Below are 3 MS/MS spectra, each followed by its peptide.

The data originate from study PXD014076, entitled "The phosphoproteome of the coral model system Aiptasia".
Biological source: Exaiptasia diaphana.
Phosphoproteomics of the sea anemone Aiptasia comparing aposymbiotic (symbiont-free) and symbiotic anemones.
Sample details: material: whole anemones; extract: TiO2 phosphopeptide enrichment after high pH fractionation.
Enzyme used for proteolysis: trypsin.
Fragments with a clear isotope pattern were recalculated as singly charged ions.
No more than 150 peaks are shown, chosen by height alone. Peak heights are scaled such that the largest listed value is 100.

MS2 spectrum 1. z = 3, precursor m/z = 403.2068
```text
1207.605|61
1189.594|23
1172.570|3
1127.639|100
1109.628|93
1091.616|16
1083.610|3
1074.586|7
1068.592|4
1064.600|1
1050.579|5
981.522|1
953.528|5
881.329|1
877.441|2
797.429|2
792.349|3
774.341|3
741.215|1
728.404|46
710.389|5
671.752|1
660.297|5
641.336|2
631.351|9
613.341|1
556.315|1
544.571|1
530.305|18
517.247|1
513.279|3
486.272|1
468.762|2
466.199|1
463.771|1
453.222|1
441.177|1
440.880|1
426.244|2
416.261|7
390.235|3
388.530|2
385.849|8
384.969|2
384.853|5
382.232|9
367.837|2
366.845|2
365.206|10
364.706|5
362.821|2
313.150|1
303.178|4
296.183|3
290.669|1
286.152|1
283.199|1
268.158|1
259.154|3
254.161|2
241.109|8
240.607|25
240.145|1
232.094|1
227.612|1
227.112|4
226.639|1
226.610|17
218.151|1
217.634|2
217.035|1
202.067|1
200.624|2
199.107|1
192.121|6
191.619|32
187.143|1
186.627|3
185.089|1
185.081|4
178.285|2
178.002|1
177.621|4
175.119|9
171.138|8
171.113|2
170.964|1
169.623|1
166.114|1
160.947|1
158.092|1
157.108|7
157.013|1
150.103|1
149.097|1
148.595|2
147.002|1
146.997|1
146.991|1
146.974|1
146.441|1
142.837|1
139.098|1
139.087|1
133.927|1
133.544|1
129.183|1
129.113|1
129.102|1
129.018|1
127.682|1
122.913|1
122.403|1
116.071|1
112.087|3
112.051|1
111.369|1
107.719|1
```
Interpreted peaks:
* 112.087 = Imm-R-NH3
* 129.113 = a1
* 148.595 = b2-NH3(2+)
* 149.097 = b2-NH3(2+) isotope
* 157.108 = b2(2+)
* 158.092 = y1-NH3
* 175.119 = y1
* 191.619 = b3-H3PO4(2+)
* 192.121 = b3-H3PO4(2+) isotope
* 232.094 = b3-NH3(2+)
* 240.145 = b4-H3PO4(2+)
* 240.607 = b3(2+)
* 241.109 = b3(2+) isotope
* 286.152 = y2-NH3
* 290.669 = b5-H3PO4(2+)
* 296.183 = b2-NH3
* 303.178 = y2
* 313.150 = int PTN
* 364.706 = y6(2+)
* 382.232 = b3-H3PO4
* 416.261 = y3
* 453.222 = b7(2+)
* 513.279 = y4-NH3
* 517.247 = b8(2+)
* 530.305 = y4
* 613.341 = y5-H2O
* 631.351 = y5
* 660.297 = b5-H2O
* 710.389 = y6-H2O
* 728.404 = y6
* 774.341 = b6-H2O
* 792.349 = b6
* 797.429 = y7-H3PO4
* 953.528 = y8-H3PO4
* 1207.605 = parent
Candidate sequences: {"RRS[Phospho]PTNLQR": "99%"}

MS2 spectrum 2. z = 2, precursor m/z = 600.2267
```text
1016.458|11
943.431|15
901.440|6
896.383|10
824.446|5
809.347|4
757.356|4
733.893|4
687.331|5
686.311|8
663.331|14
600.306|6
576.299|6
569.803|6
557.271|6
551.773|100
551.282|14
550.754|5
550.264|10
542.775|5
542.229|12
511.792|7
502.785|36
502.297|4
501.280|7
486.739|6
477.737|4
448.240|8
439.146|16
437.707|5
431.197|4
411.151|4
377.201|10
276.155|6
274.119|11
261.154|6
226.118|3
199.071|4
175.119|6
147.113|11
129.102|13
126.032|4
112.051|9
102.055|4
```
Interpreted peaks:
* 102.055 = Imm-E
* 129.102 = y1-H2O
* 147.113 = y1
* 276.155 = y2
* 377.201 = y3
* 439.146 = b4-H3PO4
* 448.240 = y4
* 576.299 = y5
* 663.331 = y6
Candidate sequences: {"[Gln->pyro-Glu]-QES[Phospho]ESQATEK": "98%"}

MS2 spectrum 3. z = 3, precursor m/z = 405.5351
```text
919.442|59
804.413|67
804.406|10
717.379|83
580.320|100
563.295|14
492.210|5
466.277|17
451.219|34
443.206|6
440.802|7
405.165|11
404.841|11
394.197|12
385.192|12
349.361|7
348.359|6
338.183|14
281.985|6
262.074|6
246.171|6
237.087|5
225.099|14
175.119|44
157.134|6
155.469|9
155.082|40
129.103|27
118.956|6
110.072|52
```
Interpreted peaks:
* 110.072 = Imm-H
* 155.082 = a2
* 175.119 = y1
* 225.099 = int SH
* 338.183 = y2
* 394.197 = y6-NH3(2+)
* 451.219 = y7-H2O(2+)
* 466.277 = y3
* 563.295 = y4-NH3
* 580.320 = y4
* 717.379 = y5
* 804.413 = y6
* 919.442 = y7
Candidate sequences: {"[Gln->pyro-Glu]-QALDSHNKYR": "99%"}